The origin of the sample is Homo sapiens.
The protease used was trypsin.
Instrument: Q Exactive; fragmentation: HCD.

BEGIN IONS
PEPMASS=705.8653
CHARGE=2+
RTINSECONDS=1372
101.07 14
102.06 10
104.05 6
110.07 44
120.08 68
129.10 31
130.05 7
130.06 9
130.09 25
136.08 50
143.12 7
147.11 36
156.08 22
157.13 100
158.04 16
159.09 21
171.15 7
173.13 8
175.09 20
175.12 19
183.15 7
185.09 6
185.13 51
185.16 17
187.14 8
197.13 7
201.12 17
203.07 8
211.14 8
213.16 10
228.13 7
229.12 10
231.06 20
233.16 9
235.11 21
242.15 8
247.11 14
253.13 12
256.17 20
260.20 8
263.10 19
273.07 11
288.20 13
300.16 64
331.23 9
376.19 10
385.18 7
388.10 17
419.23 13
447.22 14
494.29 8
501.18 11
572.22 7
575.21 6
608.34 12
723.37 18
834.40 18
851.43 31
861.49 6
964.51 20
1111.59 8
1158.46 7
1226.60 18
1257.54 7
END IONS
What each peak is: y1 147.11, y2 260.20, y3 331.23, y4 494.29, y5 608.34, y6 723.37, y7 851.43, y8 964.51, y10 1226.60, b2 185.13, b3 300.16, b4 447.22, y1-H2O 129.10, y1-NH3 130.09, y7-NH3 834.40, a2 157.13, a4 419.23, internal ID-CO 201.12, internal ID 229.12, internal YA 235.11, internal IQ 242.15, internal DF 263.10, internal IDF 376.19, imm. Q 101.07, imm. F 120.08, imm. Y 136.08
Sequence: AIDFIQDNYALK (secure)
Mass error: -2.1 ppm
Backbone bonds with an ion: 10 of 11
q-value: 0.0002
Protein: Multimerin-1 (MMRN1, Q13201)
Protein's organism: Homo sapiens
Peptide ends: one end was not made by the enzyme
Order taken from the database: A1-I2